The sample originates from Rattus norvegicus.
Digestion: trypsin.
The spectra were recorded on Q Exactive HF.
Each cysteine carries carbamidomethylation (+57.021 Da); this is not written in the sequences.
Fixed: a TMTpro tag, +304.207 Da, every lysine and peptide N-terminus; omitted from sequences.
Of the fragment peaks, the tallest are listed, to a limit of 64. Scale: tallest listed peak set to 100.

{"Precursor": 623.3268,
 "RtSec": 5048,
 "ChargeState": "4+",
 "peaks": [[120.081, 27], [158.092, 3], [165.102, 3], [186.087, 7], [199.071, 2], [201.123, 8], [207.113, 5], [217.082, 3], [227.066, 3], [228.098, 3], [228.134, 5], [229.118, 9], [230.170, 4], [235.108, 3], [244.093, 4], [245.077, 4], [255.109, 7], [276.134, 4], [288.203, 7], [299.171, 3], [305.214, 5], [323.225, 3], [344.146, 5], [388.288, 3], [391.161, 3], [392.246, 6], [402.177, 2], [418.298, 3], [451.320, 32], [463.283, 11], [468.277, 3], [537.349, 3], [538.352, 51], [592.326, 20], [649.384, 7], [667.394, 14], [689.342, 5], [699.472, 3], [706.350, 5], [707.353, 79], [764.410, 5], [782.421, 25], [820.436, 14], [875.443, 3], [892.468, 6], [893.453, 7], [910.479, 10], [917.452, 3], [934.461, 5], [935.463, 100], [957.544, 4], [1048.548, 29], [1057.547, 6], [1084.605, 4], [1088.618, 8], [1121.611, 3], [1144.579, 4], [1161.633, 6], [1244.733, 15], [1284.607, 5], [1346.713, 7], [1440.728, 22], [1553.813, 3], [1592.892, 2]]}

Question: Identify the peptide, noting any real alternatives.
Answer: SAEDLDLLNASFQDESK (0.99)

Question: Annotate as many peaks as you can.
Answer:
* 451.320 = y1
* 538.352 = y2
* 667.394 = y3
* 782.421 = y4
* 910.479 = y5
* 1057.547 = y6
* 1144.579 = y7
* 892.468 = y13++
* 392.246 = b1
* 463.283 = b2
* 592.326 = b3
* 707.353 = b4
* 820.436 = b5
* 935.463 = b6
* 1048.548 = b7
* 1161.633 = b8
* 1346.713 = b10
* 649.384 = y3-H2O
* 764.410 = y4-H2O
* 893.453 = y5-NH3
* 689.342 = b4-H2O
* 917.452 = b6-H2O
* 158.092 = internal NA-CO
* 186.087 = internal NA
* 199.071 = internal ES-H2O
* 201.123 = internal DL-CO
* 207.113 = internal SF-CO
* 217.082 = internal ES
* 227.066 = internal ED-H2O
* 228.134 = internal LN
* 229.118 = internal DL
* 235.108 = internal SF
* 244.093 = internal QD
* 245.077 = internal ED
* 276.134 = internal FQ
* 299.171 = internal LNA
* 344.146 = internal DLD
* 391.161 = internal FQD
* 120.081 = imm F
* 305.214 = whole tag

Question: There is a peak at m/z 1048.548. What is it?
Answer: The peak at m/z 1048.548 belongs to b7, i.e. the first 7 residues (SAEDLDL), charge 1+.

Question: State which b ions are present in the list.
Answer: b1, b2, b3, b4, b5, b6, b7, b8 and b10.

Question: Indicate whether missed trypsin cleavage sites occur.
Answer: None were missed.

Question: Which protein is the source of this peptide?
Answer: Synaptojanin-1 (Synj1, Q62910), residues 820 to 836.